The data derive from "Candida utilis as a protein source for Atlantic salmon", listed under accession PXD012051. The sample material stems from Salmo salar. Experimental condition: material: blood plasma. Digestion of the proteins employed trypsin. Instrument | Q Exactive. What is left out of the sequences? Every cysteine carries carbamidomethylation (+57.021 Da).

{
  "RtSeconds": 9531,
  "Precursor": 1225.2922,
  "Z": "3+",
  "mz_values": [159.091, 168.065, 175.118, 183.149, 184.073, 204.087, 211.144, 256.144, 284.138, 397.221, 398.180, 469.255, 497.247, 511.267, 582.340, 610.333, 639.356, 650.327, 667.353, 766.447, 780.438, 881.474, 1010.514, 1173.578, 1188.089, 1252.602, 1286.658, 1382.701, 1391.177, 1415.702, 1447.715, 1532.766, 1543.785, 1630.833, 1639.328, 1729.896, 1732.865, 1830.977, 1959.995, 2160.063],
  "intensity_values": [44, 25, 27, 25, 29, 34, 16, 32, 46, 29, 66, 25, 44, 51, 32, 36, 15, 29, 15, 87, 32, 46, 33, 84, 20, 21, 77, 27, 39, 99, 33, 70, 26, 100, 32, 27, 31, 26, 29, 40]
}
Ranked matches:
  LPWNVGLLN[Deamidated]YETIAEETVSKEIYEDTYTLLR (55%)
Interpreted peaks: Imm-W (159.091), y1 (175.118), a2 (183.149), b2 (211.144), int. PW-CO (256.144), int. PW (284.138), b3 (397.221), int. PWN (398.180), y8-NH3++ (497.247), b4 (511.267), a5 (582.340), b5 (610.333), a6 (639.356), b6-NH3 (650.327), b6 (667.353), y6 (766.447), b7 (780.438), y7 (881.474), y8 (1010.514), y9 (1173.578), y10 (1286.658), y23++ (1391.177), y11 (1415.702), y24++ (1447.715), y26++ (1532.766), y12 (1543.785), y13 (1630.833), y28++ (1639.328), y14 (1729.896), y16 (1959.995), y18 (2160.063)